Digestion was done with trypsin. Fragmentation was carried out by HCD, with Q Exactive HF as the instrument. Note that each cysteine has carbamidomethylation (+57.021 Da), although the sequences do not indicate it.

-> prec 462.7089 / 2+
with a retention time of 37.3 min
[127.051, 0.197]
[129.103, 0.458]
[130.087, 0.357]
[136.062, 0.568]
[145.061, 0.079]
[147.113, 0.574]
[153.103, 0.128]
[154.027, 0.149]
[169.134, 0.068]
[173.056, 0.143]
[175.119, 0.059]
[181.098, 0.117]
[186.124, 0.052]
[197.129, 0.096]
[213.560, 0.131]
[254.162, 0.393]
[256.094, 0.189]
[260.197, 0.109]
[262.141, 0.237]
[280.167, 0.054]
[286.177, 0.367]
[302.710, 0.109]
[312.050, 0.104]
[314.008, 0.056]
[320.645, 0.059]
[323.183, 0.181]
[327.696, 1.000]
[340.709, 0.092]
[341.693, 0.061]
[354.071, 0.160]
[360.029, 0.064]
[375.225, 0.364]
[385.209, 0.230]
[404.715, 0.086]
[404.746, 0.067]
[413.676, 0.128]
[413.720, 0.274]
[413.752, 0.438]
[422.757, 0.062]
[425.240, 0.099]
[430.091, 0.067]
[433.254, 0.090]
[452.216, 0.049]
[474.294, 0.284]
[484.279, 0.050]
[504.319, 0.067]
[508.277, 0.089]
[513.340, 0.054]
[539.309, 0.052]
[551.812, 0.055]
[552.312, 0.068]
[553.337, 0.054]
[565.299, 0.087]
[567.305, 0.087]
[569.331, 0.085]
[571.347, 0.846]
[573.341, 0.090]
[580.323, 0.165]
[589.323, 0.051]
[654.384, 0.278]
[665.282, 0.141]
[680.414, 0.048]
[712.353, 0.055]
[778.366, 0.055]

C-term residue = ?
K, that is, lysine.

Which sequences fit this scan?
GDT(ph)PVLDK
Confidence in the match: 99%
Alternatives: none found

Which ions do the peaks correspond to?
147.113 = y1, 262.141 = y2, 375.225 = y3, 474.294 = y4, 571.347 = y5, 286.177 = y5++, 173.056 = b2, 354.071 = b3, 129.103 = y1-H2O, 130.087 = y1-NH3, 553.337 = y5-H2O, 654.384 = y6-H3PO4, 327.696 = y6-H3PO4++, 385.209 = y7-H3PO4++, 256.094 = b3-H3PO4, 452.216 = b5-H3PO4, 565.299 = b6-H3PO4, 145.061 = a2, 413.720 = precursor-H3PO4++, 169.134 = int. PV-CO, 197.129 = int. PV, 425.240 = int. PVLD